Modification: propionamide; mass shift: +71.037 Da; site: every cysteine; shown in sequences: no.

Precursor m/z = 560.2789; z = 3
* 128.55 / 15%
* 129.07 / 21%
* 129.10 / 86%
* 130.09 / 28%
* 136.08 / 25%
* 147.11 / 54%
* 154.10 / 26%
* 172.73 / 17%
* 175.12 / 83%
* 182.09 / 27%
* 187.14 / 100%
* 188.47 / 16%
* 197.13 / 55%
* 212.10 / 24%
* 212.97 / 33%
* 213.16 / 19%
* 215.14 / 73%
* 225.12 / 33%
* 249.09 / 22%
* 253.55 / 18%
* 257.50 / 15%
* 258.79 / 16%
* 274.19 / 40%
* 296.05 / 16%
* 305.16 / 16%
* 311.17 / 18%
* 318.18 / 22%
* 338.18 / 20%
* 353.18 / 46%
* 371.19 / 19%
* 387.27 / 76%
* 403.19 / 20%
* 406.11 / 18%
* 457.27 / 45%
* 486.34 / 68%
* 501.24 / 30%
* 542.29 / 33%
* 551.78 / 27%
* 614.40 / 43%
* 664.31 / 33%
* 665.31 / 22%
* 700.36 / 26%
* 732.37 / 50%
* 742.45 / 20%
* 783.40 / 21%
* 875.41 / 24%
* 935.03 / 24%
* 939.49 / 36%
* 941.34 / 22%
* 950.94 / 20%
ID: EIQM[+15.9949]M[+15.9949]TGNQQVLVR [firm]
Modified residues: oxidation on M4 and oxidation on M5
Cleavages seen: 7 of 13
Taxon: Bos taurus
Residues whose order the peaks leave open: E1-Q3, M4-N8
Assigned peaks:
| m/z | ion |
|---|---|
| 175.12 | y1 |
| 387.27 | y3 |
| 215.14 | a2 |
| 486.34 | y4 |
| 353.18 | b3-H2O |
| 614.40 | y5 |
| 274.19 | y2 |
| 225.12 | b2-H2O |
| 742.45 | y6 |
| 371.19 | b3 |

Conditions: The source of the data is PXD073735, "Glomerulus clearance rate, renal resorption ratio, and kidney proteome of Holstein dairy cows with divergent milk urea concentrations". Organism: Bos taurus. Sample conditions: strain: German Holstein; material: kidney cortex and medulla; medium: total mixed ration, 15% crude protein. The enzyme used for digestion was trypsin. MS used: Q Exactive HF.